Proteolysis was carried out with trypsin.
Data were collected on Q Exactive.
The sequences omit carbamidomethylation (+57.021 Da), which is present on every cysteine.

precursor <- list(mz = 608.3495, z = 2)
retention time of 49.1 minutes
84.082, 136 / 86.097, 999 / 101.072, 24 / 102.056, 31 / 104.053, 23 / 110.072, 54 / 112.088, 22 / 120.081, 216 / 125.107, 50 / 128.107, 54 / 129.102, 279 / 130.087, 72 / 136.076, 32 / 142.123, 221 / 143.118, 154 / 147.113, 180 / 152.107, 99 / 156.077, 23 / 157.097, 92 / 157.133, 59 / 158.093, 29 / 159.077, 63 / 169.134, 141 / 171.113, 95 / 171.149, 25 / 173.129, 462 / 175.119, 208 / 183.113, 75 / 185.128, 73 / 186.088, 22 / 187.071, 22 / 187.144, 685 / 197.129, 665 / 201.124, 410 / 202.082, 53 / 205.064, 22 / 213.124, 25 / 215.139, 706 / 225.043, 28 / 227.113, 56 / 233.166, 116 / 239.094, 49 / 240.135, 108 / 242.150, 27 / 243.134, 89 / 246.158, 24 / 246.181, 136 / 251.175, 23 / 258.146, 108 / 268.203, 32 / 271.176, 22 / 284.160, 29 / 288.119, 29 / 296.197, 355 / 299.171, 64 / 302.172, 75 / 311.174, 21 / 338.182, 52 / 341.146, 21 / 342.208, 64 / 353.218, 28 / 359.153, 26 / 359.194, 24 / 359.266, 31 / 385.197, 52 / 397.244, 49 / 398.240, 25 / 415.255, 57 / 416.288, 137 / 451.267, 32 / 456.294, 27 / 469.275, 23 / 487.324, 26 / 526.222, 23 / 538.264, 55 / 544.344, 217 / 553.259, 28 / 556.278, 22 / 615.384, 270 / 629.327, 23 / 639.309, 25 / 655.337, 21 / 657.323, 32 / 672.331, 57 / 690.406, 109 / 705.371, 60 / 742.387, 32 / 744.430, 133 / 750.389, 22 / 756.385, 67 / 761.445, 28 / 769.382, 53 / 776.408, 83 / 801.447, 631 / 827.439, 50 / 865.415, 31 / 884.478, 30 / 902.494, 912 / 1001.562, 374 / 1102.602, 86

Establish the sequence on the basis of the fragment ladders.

Precursor m/z = 608.3495, charge = 2+, neutral mass = 1214.684 Da.

With water plus a proton (19.018) as the starting point, the y ladder from the C-terminus reads:
y1 147.113: +128.095 = K
y2 246.181: +99.068 = V
y3 359.266: +113.085 = L/I
y4 416.288: +57.022 = G
y5 487.324: +71.036 = A
y6 544.344: +57.020 = G
y7 615.384: +71.040 = A
y8 744.430: +129.046 = E
y9 801.447: +57.017 = G
y10 902.494: +101.047 = T
y11 1001.562: +99.068 = V
y12 1102.602: +101.040 = T
Mass difference, last y ion to MH+: 113.09 = L/I

From the N-terminus, the b series, with one proton (1.007) as its origin:
b2 215.139: +214.132 = a gap (could be L/I + T, in either order)
b4 415.255: +200.116 = a gap (could be L/I + S, or T + V, in either order)

LTVTGEAGAGLVK matches; calculated mass 1214.687 Da. The masses do not tell L from I, so that choice is not read from the ladders.

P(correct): 0.99
Interpreted peaks: 84.082 is K-NH3 immonium | 86.097 is L/I immonium | 102.056 is E immonium | 129.102 is y1-H2O | 130.087 is y1-NH3 | 143.118 is int(GL-CO) | 147.113 is y1 | 159.077 is int(TG) | 171.113 is int(GL) | 173.129 is int(TV-CO) | 183.113 is int(TV-H2O) | 186.088 is int(GAG) | 187.071 is int(GE) | 187.144 is a2 | 197.129 is b2-H2O | 201.124 is int(TV) | 215.139 is b2 | 240.135 is int(VTG-H2O) | 242.150 is int(AGL) | 246.181 is y2 | 258.146 is int(VTG) | 284.160 is int(TVT-H2O) | 288.119 is int(TGE) | 296.197 is b3-H2O | 299.171 is int(GAGL) | 302.172 is int(TVT) | 359.194 is int(TVTG) | 359.266 is y3 | 397.244 is b4-H2O | 415.255 is b4 | 416.288 is y4 | 487.324 is y5 | 544.344 is y6 | 615.384 is y7 | 744.430 is y8 | 801.447 is y9 | 884.478 is y10-H2O | 902.494 is y10 | 1001.562 is y11 | 1102.602 is y12